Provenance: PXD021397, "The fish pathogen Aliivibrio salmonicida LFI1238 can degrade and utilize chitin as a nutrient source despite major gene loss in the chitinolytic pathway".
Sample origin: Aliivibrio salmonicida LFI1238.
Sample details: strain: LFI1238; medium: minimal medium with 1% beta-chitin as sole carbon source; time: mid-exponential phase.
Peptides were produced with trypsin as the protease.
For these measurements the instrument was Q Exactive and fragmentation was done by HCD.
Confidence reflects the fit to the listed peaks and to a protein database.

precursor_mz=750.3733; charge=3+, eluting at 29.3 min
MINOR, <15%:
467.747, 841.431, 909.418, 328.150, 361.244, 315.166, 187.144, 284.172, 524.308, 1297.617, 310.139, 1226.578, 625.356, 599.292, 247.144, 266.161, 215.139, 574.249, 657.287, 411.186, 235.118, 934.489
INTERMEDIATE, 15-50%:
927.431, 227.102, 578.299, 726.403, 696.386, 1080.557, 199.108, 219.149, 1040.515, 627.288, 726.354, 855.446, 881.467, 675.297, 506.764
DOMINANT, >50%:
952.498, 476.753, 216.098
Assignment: VFNEHVSNLEGAPETTYTIK - firm, 99%
Mods: none | Calculated monoisotopic mass: 2248.1012 Da | Precursor error: -1.4 ppm | Share of listed intensity explained: 72% | Bond coverage: 13 of 19 | Measured neutral mass: 2248.098 Da
Peak assignments: y3 = 361.24, y4 = 524.31, y5 = 625.36, y6 = 726.40, y7 = 855.45, y8 = 952.50, y8^2+ = 476.75, y10 = 1080.56, b2 = 247.14, b5 = 627.29, b6 = 726.35, b8 = 927.43, b9 = 1040.52, b11 = 1226.58, b12 = 1297.62, y8-H2O = 934.49, y8-H2O^2+ = 467.75, b8-H2O = 909.42, a2 = 219.15, a5 = 599.29, internal TI-CO = 187.14, internal PE-CO = 199.11, internal TI = 215.14, internal PE = 227.10, internal PET-H2O = 310.14, internal SNL = 315.17, internal PET = 328.15